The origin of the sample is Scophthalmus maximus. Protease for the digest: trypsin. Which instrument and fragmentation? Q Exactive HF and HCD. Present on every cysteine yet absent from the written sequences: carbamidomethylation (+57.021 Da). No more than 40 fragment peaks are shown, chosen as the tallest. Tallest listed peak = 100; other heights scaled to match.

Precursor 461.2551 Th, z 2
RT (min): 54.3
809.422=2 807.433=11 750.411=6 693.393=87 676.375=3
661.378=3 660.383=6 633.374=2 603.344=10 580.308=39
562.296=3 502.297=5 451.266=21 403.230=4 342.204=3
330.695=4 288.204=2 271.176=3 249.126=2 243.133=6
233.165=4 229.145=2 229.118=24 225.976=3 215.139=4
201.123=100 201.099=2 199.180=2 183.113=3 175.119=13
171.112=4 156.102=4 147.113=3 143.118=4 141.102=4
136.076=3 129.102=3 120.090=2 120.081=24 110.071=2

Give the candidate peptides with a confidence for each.
DILEYLR (strong, 95%)

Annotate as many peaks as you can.
| m/z | ion |
|---|---|
| 136.076 | imm(Y) |
| 175.119 | y(1) |
| 201.123 | a(2) |
| 215.139 | int. LE-CO |
| 229.118 | b(2) |
| 243.133 | int. LE |
| 271.176 | y(2)-NH3 |
| 288.204 | y(2) |
| 342.204 | b(3) |
| 451.266 | y(3) |
| 562.296 | y(4)-H2O |
| 580.308 | y(4) |
| 693.393 | y(5) |

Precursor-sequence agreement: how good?
A theoretical m/z of 461.2556 puts the error at -1.2 ppm.

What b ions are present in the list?
b2 and b3.

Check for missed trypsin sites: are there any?
No.

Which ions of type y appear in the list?
y1, y2, y3, y4 and y5.